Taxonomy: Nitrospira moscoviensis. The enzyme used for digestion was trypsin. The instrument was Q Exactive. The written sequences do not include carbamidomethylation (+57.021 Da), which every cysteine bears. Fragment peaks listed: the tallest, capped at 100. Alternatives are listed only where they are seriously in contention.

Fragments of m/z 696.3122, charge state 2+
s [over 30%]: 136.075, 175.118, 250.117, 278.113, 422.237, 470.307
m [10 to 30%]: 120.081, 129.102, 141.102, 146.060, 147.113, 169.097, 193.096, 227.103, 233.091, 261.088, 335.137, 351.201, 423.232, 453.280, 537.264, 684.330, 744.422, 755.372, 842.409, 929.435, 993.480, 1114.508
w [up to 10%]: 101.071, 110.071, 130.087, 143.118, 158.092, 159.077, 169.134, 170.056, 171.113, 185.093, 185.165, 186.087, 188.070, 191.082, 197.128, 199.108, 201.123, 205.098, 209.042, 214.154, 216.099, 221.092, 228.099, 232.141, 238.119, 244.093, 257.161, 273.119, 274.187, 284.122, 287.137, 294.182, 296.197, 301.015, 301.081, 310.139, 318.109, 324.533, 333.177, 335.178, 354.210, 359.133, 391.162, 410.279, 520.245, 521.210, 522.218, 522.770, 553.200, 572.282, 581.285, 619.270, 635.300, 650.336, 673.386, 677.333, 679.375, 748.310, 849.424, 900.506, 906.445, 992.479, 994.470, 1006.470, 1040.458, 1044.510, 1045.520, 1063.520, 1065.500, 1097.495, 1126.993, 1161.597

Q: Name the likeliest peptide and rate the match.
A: NYGQSSAFDAGFK - 99%

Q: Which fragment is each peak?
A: a(2) at 250.117, Imm-Y at 136.075, y(4) at 422.237, b(2) at 278.113, y(9) at 929.435, y(11) at 1114.508, y(1)-18 at 129.102, y(3) at 351.201, y(6) at 684.330, y(5) at 537.264, Imm-F at 120.081, y(8) at 842.409, b(2)-17 at 261.088, y(7) at 755.372, y(1) at 147.113, b(3) at 335.137, y(1)-17 at 130.087, y(2) at 294.182, Imm-Q at 101.071, b(3)-17 at 318.109, y(10)-17 at 1040.458, y(11)-17 at 1097.495, internal-GQS at 273.119, internal-DAG at 244.093, y(5)-17 at 520.245, internal-FDAG at 391.162

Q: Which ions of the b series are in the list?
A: b2 and b3.

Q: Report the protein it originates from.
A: Glycosyl transferase, family 2 (NITMOv2_4432, A0A0K2GJK4), residues 79 to 91.